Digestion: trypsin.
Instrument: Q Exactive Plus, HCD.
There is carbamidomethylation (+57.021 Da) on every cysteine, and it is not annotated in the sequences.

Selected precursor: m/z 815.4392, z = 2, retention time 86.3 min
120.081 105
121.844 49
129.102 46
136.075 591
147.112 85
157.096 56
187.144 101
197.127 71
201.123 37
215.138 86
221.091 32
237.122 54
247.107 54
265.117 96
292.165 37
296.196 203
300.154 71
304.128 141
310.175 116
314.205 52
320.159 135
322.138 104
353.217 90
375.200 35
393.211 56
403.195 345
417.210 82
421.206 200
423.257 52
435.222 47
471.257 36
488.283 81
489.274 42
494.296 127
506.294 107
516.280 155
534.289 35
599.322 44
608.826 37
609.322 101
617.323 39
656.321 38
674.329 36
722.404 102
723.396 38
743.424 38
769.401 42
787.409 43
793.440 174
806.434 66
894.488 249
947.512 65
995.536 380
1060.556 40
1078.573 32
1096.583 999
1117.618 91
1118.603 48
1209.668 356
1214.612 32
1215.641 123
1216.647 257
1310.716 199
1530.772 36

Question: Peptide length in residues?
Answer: Number of residues: 15.

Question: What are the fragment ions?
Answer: 147.11 y1 +K | 310.18 y2 +Y | 423.26 y3 +L | 494.30 y4 +A | 609.32 y5 +D | 722.40 y6 +L | 793.44 y7 +A | 894.49 y8 +T | 995.54 y9 +T | 1096.58 y10 +T | 1209.67 y11 +I | 1310.72 y12 +T | 157.10 b2 +VG | 320.16 b3 +Y | 421.21 b4 +T | 534.29 b5 +I | 1078.57 y10-H2O | 403.20 b4-H2O | 516.28 b5-H2O | 617.32 b6-H2O | 129.10 a2 | 292.17 a3 | 393.21 a4 | 506.29 a5 | 806.43 prec-H2O++ | 187.14 int. TI-CO | 197.13 int. TI-H2O | 215.14 int. TI | 221.09 int. GY | 237.12 int. YT-CO | 247.11 int. YT-H2O | 265.12 int. YT | 300.15 int. ALD | 304.13 int. GYT-H2O | 322.14 int. GYT | 435.22 int. GYTI | 136.08 imm Y

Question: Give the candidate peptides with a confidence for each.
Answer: VGYTITTTALDALYK
Probability correct: 99%

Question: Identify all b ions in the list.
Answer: b2, b3, b4 and b5.

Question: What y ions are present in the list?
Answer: y1, y2, y3, y4, y5, y6, y7, y8, y9, y10, y11 and y12.

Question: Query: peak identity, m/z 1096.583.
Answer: The ion at m/z 1096.583 is y10, corresponding to the last 10 residues (TTTALDALYK), charge 1+.